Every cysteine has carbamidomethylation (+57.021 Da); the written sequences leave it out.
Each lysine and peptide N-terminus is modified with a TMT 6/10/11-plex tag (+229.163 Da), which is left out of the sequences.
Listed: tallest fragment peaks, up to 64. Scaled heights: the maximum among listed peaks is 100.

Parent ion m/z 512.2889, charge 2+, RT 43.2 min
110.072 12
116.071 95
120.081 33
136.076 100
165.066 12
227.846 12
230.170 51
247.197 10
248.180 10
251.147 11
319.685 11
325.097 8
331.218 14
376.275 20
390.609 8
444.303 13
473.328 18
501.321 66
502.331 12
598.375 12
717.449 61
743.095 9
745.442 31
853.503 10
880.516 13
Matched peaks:
136.076 imm(Y)
116.071 y1
501.321 b3
717.449 a5
230.170 cleaved tag
120.081 imm(F)
745.442 b5
473.328 a3
331.218 b1
444.303 b2
598.375 b4
Sequence: TLGPFYP
Certainty: high, 99%
Could also be: none found
PTMs: only the fixed ones
Theoretical neutral mass: 1022.5640 Da
Precursor mass error: -0.7 ppm
Bonds covered: 6 of 6
Source protein: Alpha-crystallin A chain (CRYAA, P02489)
Protein's organism: Homo sapiens
Neutral mass: 1022.563 Da
Termini: one end was not made by the enzyme
Stretches of unproven order: none

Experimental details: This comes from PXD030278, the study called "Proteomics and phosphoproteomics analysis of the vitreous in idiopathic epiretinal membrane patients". The sample derives from Homo sapiens. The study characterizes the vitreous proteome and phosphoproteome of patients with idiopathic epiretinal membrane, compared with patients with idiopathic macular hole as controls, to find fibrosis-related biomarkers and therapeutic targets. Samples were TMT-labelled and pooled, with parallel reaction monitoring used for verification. Sample conditions: material: vitreous humor. Digest: trypsin. Instrument used: Orbitrap Exploris 480. Fragmentation used: HCD.